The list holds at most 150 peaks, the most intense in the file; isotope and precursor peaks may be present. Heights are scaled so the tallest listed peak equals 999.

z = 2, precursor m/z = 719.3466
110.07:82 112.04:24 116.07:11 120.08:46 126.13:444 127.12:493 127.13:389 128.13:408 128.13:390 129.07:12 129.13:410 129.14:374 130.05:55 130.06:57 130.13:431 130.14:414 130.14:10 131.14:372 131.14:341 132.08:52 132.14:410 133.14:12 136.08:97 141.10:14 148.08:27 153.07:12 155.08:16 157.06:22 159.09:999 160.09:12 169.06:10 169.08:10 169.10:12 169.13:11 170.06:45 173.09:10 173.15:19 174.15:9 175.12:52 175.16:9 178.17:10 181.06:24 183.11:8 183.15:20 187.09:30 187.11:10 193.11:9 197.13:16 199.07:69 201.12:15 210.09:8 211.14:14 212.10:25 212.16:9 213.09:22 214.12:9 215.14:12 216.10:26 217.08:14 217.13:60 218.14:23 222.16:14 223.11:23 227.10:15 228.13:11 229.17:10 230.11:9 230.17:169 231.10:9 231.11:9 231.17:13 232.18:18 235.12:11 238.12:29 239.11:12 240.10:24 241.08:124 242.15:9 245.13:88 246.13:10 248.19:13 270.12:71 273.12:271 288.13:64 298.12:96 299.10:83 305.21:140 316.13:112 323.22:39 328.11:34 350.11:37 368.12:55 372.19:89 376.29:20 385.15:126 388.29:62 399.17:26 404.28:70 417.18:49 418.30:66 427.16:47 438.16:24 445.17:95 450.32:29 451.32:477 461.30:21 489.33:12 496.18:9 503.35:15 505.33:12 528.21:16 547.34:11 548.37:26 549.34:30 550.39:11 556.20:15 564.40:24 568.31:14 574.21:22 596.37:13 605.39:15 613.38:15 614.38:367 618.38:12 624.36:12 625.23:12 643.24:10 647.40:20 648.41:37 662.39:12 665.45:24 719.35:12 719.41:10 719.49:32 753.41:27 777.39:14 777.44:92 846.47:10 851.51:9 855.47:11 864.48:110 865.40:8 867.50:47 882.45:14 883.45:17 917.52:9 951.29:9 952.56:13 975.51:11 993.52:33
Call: (+42.01)-SEWESYYK(+304.21)
Conf.: 98%
PTMs: acetylation on the N-terminus and a TMTpro tag on K8; Molecular formula: C61[13C]7H93N11[15N]2O21; Calculated monoisotopic mass: 1436.6785 Da; Matched intensity: 72%; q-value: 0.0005; Neutral mass: 1436.679 Da; Order not fixed by the main ion series: S1-W3
Matched peaks:
reporter ion 126.13
reporter ion 127.12
reporter ion 127.13
reporter ion 128.13
reporter ion 128.13
reporter ion 129.13
reporter ion 129.14
reporter ion 130.13
reporter ion 130.14
reporter ion 130.14
reporter ion 131.14
reporter ion 131.14
reporter ion 132.14
reporter ion 133.14
immonium Y 136.08
immonium W 159.09
immonium W isotope 160.09
int ES-H2O 199.07
int ES 217.08
a_2+ 231.10
b_2-H2O+ 241.08
int EW-CO 288.13
int EW-H2O 298.12
cleaved tag 305.21
int EW 316.13
a_3+ 417.18
b_3-H2O+ 427.16
b_3+ 445.17
y_1+ 451.32
b_4-H2O+ 556.20
b_4+ 574.21
y_2-H2O+ 596.37
y_2+ 614.38
b_5-H2O+ 643.24
parent++ 719.35
y_3+ 777.44
y_4-H2O+ 846.47
y_4+ 864.48
y_5-H2O+ 975.51
y_5+ 993.52

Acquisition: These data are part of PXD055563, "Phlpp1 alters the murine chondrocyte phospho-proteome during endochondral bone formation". This one is from Mus musculus. Sample details: material: chondrocytes; extract: total protein (unenriched); fraction: 04. Digestion: trypsin. The spectra were recorded on Orbitrap Fusion Lumos.